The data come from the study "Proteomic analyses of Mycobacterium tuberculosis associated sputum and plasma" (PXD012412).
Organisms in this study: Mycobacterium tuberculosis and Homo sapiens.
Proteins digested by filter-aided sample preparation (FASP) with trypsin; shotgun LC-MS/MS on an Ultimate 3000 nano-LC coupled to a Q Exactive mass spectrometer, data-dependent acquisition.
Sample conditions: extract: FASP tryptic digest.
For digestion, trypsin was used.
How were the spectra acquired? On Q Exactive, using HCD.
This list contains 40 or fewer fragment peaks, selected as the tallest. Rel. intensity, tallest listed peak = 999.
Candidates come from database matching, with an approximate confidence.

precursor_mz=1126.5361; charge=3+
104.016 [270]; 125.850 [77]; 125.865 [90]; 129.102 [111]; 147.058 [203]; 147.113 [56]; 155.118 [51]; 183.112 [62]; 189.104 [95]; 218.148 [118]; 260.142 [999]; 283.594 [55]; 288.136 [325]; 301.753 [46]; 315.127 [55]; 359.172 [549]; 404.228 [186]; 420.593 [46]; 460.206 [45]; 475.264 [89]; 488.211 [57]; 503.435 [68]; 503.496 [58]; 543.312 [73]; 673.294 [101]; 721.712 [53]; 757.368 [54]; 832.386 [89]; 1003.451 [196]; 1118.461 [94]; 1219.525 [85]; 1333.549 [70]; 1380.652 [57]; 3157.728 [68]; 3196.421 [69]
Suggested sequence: C[Propionamide]LAENAGDVAFVKDVTVLQNTDGNNNEAWAK
Match probability: 0.40
Observed mass: 3376.586 Da
Peak labels: y1-H2O at 129.10 | a1 at 147.06 | y1 at 147.11 | y2 at 218.15 | a2 at 260.14 | b2 at 288.14 | internal-AEN at 315.13 | b3 at 359.17 | y3 at 404.23 | y4 at 475.26 | b4 at 488.21 | b6 at 673.29 | y7 at 832.39 | y9 at 1003.45 | y11 at 1219.53